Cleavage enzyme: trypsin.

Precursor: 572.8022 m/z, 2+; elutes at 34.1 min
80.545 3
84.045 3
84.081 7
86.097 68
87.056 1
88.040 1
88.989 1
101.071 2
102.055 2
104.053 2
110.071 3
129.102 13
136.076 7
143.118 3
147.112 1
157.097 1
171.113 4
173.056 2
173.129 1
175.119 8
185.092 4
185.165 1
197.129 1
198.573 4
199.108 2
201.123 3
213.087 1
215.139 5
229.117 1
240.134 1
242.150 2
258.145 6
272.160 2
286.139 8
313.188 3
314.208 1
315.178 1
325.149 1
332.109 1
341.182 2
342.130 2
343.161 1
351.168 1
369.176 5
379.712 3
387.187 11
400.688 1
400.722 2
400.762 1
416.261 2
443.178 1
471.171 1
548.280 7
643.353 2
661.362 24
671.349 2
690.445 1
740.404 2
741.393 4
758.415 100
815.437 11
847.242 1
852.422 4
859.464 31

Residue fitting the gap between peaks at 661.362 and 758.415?
Observed 97.053, residue mass 97.053, matched to proline (P).

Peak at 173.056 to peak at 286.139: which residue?
The spacing of 113.083 matches leucine or isoleucine (L/I), whose residue mass is 113.084.

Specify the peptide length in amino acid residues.
11 residues.

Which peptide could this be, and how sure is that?
DGITPSGTLQR
Conf.: 99%

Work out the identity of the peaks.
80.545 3 ?
84.045 3 imm(Q-NH3)
84.081 7 ?
86.097 68 imm(L/I)
87.056 1 ?
88.040 1 a1
88.989 1 ?
101.071 2 imm(Q)
102.055 2 ?
104.053 2 ?
110.071 3 ?
129.102 13 ?
136.076 7 ?
143.118 3 int. GI-CO
147.112 1 ?
157.097 1 int. PS-CO
171.113 4 int. GI
173.056 2 b2
173.129 1 ?
175.119 8 y1
185.092 4 int. PS
185.165 1 ?
197.129 1 int. IT-H2O
198.573 4 ?
199.108 2 int. TP
201.123 3 ?
213.087 1 ?
215.139 5 int. IT
229.117 1 ?
240.134 1 ?
242.150 2 int. LQ
258.145 6 a3
272.160 2 int. GIT
286.139 8 b3
313.188 3 ?
314.208 1 ?
315.178 1 ?
325.149 1 ?
332.109 1 ?
341.182 2 ?
342.130 2 ?
343.161 1 int. TPSG
351.168 1 ?
369.176 5 b4-H2O
379.712 3 y7++
387.187 11 b4
400.688 1 ?
400.722 2 ?
400.762 1 ?
416.261 2 y3
443.178 1 ?
471.171 1 ?
548.280 7 ?
643.353 2 y6-H2O
661.362 24 y6
671.349 2 ?
690.445 1 ?
740.404 2 y7-H2O
741.393 4 y7-NH3
758.415 100 y7
815.437 11 ?
847.242 1 ?
852.422 4 ?
859.464 31 y8

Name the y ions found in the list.
y1, y3, y6, y7 and y8.